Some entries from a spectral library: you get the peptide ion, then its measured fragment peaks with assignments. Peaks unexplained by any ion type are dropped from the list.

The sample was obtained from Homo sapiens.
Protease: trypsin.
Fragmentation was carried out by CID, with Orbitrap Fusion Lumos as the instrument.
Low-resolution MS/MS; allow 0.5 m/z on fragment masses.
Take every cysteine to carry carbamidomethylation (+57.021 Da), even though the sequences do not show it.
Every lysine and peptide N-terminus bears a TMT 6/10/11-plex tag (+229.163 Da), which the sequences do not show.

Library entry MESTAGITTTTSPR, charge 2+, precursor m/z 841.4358
272.1/21 "y2"
361.2/53 "b1"
462.3/44 "a2"
490.3/100 "b2"
577.3/51 "b3"
660.4/29 "b4-H2O"
678.3/60 "b4"
749.5/55 "b5"
763.5/60 "y7"
806.5/84 "b6"
919.6/92 "b7"
933.5/74 "y9"
1004.6/42 "y10"
1020.5/29 "b8"
1104.7/25 "b9-NH3"
1105.6/58 "y11"
1192.7/90 "y12"
1205.7/27 "b10-NH3"
1304.7/23 "y13-NH3"
1306.8/31 "b11-NH3"
1321.7/49 "y13"
1323.8/24 "b11"
1324.7/21 "b11 13C"
Certainty: 0.99

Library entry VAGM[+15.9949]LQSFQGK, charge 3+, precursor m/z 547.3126
281.2/10 "y3++"
354.8/15 "y4++"
359.3/12 "b5++ or y1-NH3"
376.3/20 "y1"
377.3/5 "y1 13C"
398.4/10 "y5++"
423.3/36 "b6++"
433.4/86 "y2"
434.3/5 "y2 13C"
457.9/27 "b7-H2O++"
466.9/29 "b7++"
518.9/5 "y7++"
531.4/100 "b8-H2O++"
541.4/15 "precursor-H2O+++"
561.4/54 "y3"
562.3/6 "y3 13C"
595.5/14 "b9-H2O++"
604.4/41 "b4"
632.9/22 "b10++"
708.4/10 "y4"
717.5/10 "b5"
795.5/13 "y5"
845.6/24 "b6"
914.6/10 "b7-H2O"
932.6/15 "b7"
1079.7/5 "b8"
Certainty: 0.99

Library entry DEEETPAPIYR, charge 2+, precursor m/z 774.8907
321.2/11 "y2-NH3"
338.2/4 "y2"
345.2/33 "b1"
446.3/13 "a2"
474.3/40 "b2"
531.4/28 "y4-NH3"
548.4/25 "y4"
575.4/14 "a3"
603.4/46 "b3"
699.5/7 "y6-NH3"
704.4/17 "a4"
716.5/77 "y6"
717.4/5 "y6 13C"
732.4/97 "b4"
766.0/55 "precursor-H2O++"
799.6/5 "y7-H2O"
805.4/10 "a5"
815.5/18 "b5-H2O"
817.5/95 "y7"
818.7/3 "y7 13C"
833.5/69 "b5"
912.5/5 "b6-H2O"
928.6/6 "y8-H2O"
930.5/6 "b6"
946.6/50 "y8"
973.5/14 "a7"
983.5/7 "b7-H2O"
1001.6/100 "b7"
1057.7/6 "y9-H2O"
1075.7/54 "y9"
1183.7/6 "a9"
1186.7/8 "y10-H2O"
1204.7/52 "y10"
1211.6/37 "b9"
1346.7/6 "a10"
1374.7/34 "b10"
Certainty: 0.99

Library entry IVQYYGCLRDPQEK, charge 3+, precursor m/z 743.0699
315.3/7 "a1"
343.3/20 "b1"
376.3/27 "y1"
442.4/13 "b2"
505.4/29 "y2"
570.5/17 "b3"
666.5/5 "y9++"
692.0/23 "b9++"
713.5/34 "y4-NH3"
730.5/100 "y4"
731.5/12 "y4 13C"
733.6/15 "b4"
734.5/5 "b4 13C"
749.5/27 "b10++"
829.6/16 "y11++"
845.5/10 "y5"
861.8/15 "b12++"
879.5/7 "b5-NH3"
893.6/23 "y12++"
896.6/12 "b5"
926.6/31 "b13++"
935.6/13 "b6-H2O"
943.1/60 "y13++"
953.6/8 "b6"
1113.7/9 "b7"
1480.8/5 "b10-NH3"
1497.8/6 "b10"
Certainty: 0.99